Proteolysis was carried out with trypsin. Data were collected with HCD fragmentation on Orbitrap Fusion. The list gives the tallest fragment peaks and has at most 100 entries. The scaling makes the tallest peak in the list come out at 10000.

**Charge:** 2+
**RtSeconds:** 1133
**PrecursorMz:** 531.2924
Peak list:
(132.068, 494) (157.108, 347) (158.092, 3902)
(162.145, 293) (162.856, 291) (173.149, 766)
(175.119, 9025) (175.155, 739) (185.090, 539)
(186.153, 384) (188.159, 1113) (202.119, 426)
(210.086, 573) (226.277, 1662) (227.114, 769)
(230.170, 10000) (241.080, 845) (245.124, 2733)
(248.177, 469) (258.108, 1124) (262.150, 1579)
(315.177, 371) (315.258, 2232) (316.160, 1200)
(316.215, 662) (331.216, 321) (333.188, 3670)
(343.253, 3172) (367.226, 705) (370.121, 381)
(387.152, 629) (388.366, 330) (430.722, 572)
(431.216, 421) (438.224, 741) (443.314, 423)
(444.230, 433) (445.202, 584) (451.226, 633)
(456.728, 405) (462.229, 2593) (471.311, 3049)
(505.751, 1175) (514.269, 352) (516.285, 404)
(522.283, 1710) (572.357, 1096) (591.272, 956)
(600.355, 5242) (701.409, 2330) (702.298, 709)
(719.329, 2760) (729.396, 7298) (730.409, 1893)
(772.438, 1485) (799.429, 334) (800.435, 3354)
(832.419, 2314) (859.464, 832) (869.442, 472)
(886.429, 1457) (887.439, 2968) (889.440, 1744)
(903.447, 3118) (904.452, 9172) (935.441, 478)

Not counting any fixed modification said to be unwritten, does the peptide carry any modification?
Yes, as follows: a TMT 6/10/11-plex tag on the N-terminus.

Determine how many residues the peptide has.
It contains 7 residues.

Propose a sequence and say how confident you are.
[+229.1629]-LQEEASR
Confidence: very high

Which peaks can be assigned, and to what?
m/z 157.108: y1-18
m/z 158.092: y1-17
m/z 175.119: y1
m/z 230.170: cleaved tag
m/z 245.124: y2-17
m/z 258.108: internal QE
m/z 262.150: y2
m/z 315.177: y3-18
m/z 315.258: a1
m/z 316.160: y3-17
m/z 333.188: y3
m/z 343.253: b1
m/z 387.152: internal QEE
m/z 443.314: a2
m/z 445.202: y4-17
m/z 462.229: y4
m/z 471.311: b2
m/z 522.283: precursor-18^2
m/z 572.357: a3
m/z 591.272: y5
m/z 600.355: b3
m/z 702.298: y6-17
m/z 719.329: y6
m/z 729.396: b4
m/z 772.438: a5
m/z 800.435: b5

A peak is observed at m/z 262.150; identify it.
The m/z 262.150 peak is y2, meaning the last 2 residues (SR), charge 1+.

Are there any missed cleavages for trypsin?
Missed cleavages: none.

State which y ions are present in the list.
y1, y2, y3, y4, y5 and y6.